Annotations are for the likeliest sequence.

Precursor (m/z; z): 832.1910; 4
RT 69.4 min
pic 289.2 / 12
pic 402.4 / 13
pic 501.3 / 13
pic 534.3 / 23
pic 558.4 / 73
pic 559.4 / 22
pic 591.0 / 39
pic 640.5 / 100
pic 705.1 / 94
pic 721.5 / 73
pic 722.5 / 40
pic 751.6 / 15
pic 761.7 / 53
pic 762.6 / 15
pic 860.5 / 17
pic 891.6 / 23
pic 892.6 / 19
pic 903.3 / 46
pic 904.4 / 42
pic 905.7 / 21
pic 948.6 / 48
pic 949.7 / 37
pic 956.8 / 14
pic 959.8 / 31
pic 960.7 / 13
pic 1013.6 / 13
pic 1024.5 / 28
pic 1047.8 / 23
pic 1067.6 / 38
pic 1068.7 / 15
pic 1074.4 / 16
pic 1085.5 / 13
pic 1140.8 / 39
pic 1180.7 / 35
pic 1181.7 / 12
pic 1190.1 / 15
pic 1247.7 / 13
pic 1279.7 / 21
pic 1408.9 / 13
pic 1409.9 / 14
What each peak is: {"y2 +NR": 289.2, "y3 +L": 402.4, "y4 +V": 501.3, "y5 +G": 558.4, "y6 +Y": 721.5, "y8 +GI": 891.6, "y9 +G": 948.6, "y10 +V": 1047.8, "y16++": 903.3, "y17++ +I": 959.8, "y18++ +E": 1024.5, "b6": 1067.6, "b6++": 534.3, "b7 +L": 1180.7, "b7++": 591.0, "b8 +V": 1279.7, "b8++": 640.5, "b9 +E": 1408.9, "b9++": 705.1, "b10++ +I": 761.7, "y5 iso1": 559.4, "y6 iso1": 722.5, "y9 iso1": 949.7, "b6 iso1": 1068.7, "b7 iso1": 1181.7, "b9 iso1": 1409.9}
ID: [iTRAQ8plex]-LM[Oxidation]EPIYLVEIQC[Carbamidomethyl]P[Oxidation]EQVVGGIYGVLNR 60%; or [iTRAQ8plex]-LMEP[Oxidation]IYLVEIQC[Carbamidomethyl]P[Oxidation]EQVVGGIYGVLNR 10%
The peaks do not settle the modification site.
Observed mass: 3324.735 Da

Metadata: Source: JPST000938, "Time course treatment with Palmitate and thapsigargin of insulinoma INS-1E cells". Taxonomy: Rattus rattus. Recorded for this sample: material: INS-1E insulinoma cells; strain: INS-1E. The digest was prepared with trypsin. The fragmentation method was CID, and the measurements were made on LTQ Orbitrap Velos. MS2 resolution: low (0.5 m/z tolerance).